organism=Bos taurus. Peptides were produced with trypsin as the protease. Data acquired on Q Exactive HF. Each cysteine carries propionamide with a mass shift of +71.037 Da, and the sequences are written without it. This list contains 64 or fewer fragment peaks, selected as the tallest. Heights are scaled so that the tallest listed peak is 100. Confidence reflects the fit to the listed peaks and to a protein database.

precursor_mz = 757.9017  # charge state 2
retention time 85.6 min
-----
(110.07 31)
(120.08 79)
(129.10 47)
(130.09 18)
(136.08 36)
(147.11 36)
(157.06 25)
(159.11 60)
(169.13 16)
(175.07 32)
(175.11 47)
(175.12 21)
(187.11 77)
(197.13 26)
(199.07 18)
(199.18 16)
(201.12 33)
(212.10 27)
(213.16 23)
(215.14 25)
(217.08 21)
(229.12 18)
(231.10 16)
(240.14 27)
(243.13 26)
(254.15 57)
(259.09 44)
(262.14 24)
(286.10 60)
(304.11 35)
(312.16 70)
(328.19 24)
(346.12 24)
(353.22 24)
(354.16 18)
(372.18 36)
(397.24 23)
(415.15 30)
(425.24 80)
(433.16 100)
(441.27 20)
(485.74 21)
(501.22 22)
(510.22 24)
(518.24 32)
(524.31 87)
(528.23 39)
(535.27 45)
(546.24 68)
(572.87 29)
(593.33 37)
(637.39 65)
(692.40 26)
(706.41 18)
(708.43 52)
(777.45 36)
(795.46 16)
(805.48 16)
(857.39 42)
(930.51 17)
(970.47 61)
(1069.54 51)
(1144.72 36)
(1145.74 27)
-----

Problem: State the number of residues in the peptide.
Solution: 15 amino acid residues.

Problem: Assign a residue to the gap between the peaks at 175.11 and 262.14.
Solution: A difference of 87.03 is observed; it matches serine (S), residue mass 87.03.

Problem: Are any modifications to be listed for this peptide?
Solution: Nope.

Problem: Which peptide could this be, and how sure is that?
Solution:
1. SSEELPVDIVLASVG (near certain)

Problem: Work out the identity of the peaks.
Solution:
157.06 → b2-H2O
175.07 → b2
175.11 → y2
262.14 → y3
286.10 → b3-H2O
304.11 → b3
312.16 → internal-PVD
328.19 → internal-VDI
346.12 → internal-SEE
354.16 → internal-EEL-H2O
372.18 → internal-EEL
415.15 → b4-H2O
425.24 → internal-LPVD
433.16 → b4
441.27 → internal-DIVL
518.24 → a5
524.31 → internal-PVDIV
528.23 → b5-H2O
546.24 → b5
637.39 → internal-PVDIVL
857.39 → b8
970.47 → b9
1069.54 → b10

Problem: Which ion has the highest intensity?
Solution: m/z: 433.16 | Ion: b4 | Description: the first 4 residues (SSEE), charge 1+

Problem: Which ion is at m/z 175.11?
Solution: The ion y2 accounts for m/z 175.11: the last 2 residues (VG), charge 1+.